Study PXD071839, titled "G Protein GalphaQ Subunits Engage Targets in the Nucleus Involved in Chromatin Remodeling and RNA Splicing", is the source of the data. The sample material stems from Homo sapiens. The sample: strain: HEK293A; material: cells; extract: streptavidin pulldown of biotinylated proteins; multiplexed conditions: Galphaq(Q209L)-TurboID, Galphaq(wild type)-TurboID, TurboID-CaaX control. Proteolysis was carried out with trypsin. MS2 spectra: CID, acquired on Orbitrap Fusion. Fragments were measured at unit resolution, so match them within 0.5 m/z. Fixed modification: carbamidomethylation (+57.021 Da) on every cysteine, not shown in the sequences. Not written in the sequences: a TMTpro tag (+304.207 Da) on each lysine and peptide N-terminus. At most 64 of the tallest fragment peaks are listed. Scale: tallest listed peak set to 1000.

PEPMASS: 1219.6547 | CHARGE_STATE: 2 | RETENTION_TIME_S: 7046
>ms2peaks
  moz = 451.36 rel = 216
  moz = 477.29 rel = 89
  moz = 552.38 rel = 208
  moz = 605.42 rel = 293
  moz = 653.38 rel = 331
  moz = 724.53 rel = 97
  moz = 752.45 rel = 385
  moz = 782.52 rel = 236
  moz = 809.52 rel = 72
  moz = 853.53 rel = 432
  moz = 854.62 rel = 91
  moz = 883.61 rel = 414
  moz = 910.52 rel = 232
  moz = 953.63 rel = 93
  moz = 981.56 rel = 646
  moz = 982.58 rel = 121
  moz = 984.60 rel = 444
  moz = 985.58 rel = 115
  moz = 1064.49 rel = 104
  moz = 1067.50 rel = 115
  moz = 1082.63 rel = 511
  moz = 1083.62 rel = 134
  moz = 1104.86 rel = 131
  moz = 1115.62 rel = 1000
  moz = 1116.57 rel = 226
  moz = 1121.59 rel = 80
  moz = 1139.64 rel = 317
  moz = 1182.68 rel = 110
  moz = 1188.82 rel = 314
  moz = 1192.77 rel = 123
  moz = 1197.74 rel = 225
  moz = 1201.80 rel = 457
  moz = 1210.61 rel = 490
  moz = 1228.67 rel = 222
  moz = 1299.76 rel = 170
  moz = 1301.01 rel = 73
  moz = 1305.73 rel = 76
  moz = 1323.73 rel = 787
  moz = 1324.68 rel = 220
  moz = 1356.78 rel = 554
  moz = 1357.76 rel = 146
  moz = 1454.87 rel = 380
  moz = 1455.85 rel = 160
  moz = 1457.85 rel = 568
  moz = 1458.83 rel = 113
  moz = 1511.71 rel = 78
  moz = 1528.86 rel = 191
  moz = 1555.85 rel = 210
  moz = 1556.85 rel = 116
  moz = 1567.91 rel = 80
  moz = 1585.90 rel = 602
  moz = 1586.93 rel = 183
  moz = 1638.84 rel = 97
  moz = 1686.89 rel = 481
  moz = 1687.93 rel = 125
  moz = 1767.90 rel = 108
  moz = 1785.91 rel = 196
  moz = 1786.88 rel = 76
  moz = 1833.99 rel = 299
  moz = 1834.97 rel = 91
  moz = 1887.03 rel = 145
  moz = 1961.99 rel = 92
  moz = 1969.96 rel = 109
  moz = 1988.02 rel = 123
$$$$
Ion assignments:
451.36  y1
477.29  b2
552.38  y2
605.42  b3
653.38  y3
724.53  a4
752.45  b4
782.52  y4
853.53  b5
854.62  b5 isotope
883.61  y5
910.52  b6
953.63  a7
981.56  b7
982.58  b7 isotope
984.60  y6
985.58  y6 isotope
1064.49  b8-H2O
1082.63  b8
1083.62  b8 isotope
1115.62  y7
1116.57  y7 isotope
1121.59  b9-H2O
1139.64  b9
1182.68  a10
1228.67  y8
1299.76  y9
1305.73  b11-H2O
1323.73  b11
1324.68  b11 isotope
1356.78  y10
1357.76  y10 isotope
1454.87  b12
1455.85  b12 isotope
1457.85  y11
1458.83  y11 isotope
1511.71  y12-NH3
1528.86  y12
1555.85  b13
1556.85  b13 isotope
1567.91  y13-H2O
1585.90  y13
1586.93  y13 isotope
1638.84  b14-H2O
1686.89  y14
1687.93  y14 isotope
1767.90  b15-H2O
1785.91  b15
1786.88  b15 isotope
1833.99  y15
1834.97  y15 isotope
1887.03  b16
1961.99  y16
1969.96  b17-H2O
1988.02  b17
Putative IDs:
- ATQFTGATGAIMTTETTK, probability 99%
Explained intensity: 87%
Bond coverage: 16 of 17
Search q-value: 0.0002
Protein match: Desmoglein-2 (DSG2, Q14126)
Location: 729-746
Protein's organism: Homo sapiens
Neutral mass: 2437.295 Da
Order not shown by the fragments: A1-T2